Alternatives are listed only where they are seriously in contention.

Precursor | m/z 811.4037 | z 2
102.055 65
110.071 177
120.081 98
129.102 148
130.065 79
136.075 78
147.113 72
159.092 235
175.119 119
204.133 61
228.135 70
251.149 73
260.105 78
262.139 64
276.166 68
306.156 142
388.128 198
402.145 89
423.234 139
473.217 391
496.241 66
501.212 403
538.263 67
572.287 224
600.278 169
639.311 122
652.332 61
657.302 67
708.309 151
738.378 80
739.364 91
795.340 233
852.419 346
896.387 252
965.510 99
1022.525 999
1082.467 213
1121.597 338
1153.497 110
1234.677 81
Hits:
- VC[Trioxidation]HLVGINVTDFTR, 85%
- anything else, 15%
Error: -0.1 ppm | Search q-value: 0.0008 | Organism: Mus musculus | Neutral mass: 1620.793 Da | Order not fixed by the main ion series: V1-H3
Peak annotations: y1 at 175.119, y2 at 276.166, y3 at 423.234, y4 at 538.263, y5 at 639.311, y6 at 738.378, y7 at 852.419, y8 at 965.510, y9 at 1022.525, y10 at 1121.597, y11 at 1234.677, b3 at 388.128, b4 at 501.212, b5 at 600.278, b6 at 657.302, a4 at 473.217, a5 at 572.287, internal-IN at 228.135, internal-HL at 251.149, internal-C[Trioxidation]HL at 402.145, imm. H at 110.071, imm. F at 120.081

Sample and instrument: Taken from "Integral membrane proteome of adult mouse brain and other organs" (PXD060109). Sample origin: Mus musculus. Recorded for this sample: genotype: wild type; material: bladder; extract: integral membrane fraction (carbonate-extracted); time: adult. Cleaved with trypsin.